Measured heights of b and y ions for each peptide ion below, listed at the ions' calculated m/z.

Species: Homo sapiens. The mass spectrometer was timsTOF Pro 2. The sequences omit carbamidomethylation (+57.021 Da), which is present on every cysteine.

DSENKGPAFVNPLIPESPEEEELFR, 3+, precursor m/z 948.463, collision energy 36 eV
435.2714, 71 [y3]
473.7169, 67 [b9 2+]
580.2725, 48 [b11 2+]
628.7990, 73 [b12 2+]
681.3146, 64 [y11 2+]
685.3409, 95 [b13 2+]
741.8830, 69 [b14 2+]
790.4094, 4 [b15 2+]
799.3581, 28 [b8]
949.4807, 100 [y16 2+]
951.4418, 67 [y7]
1159.5378, 30 [b11]
1264.5692, 37 [y10]
1361.6219, 27 [y11]
1482.7587, 46 [b14]

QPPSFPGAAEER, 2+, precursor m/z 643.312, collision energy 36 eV
304.1616, 51 [y2]
323.1714, 27 [b3]
433.2041, 28 [y3]
632.2998, 35 [y6]
711.3461, 36 [b7]
729.3526, 100 [y7]
876.4210, 16 [y8]
963.4531, 44 [y9]
1060.5059, 48 [y10]

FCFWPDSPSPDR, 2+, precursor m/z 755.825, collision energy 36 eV
308.1064, 32 [b2]
455.1747, 53 [b3]
571.2834, 15 [y5]
641.2541, 100 [b4]
658.3155, 32 [y6]
773.3424, 14 [y7]
853.3338, 20 [b6]
870.3952, 50 [y8]
1056.4745, 16 [y9]
1203.5430, 26 [y10]

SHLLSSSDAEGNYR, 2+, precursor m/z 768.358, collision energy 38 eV
225.0982, 73 [b2]
338.1823, 93 [y2]
451.2664, 100 [b4]
538.2984, 84 [b5]
709.3264, 51 [y6]
824.3533, 66 [y7]
911.3854, 93 [y8]
998.4174, 66 [y9]
1027.4691, 84 [b10]
1085.4495, 60 [y10]
1198.5334, 25 [y11]

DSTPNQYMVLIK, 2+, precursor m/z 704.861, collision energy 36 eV
304.1139, 57 [b3]
373.2809, 40 [y3]
472.3493, 48 [y4]
603.3898, 26 [y5]
766.4532, 29 [y6]
806.3315, 100 [b7]
894.5117, 53 [y7]
937.3720, 37 [b8]
1008.5547, 31 [y8]
1105.6074, 33 [y9]

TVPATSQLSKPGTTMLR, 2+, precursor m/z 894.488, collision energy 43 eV
288.2030, 69 [y2]
557.2930, 78 [b6]
685.3516, 64 [b7]
775.4131, 100 [y7]
885.4677, 64 [b9]
903.5081, 67 [y8]
990.5401, 64 [y9]
1013.5626, 68 [b10]
1103.6241, 68 [y10]
1231.6827, 27 [y11]
1318.7147, 78 [y12]
1490.7996, 31 [y14]

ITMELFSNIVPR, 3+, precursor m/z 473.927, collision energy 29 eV
272.1717, 100 [y2]
371.2401, 83 [y3]
475.2221, 90 [b4]
484.3242, 46 [y4]
588.3062, 31 [b5]
598.3671, 60 [y5]
685.3992, 64 [y6]
832.4676, 45 [y7]
945.5516, 37 [y8]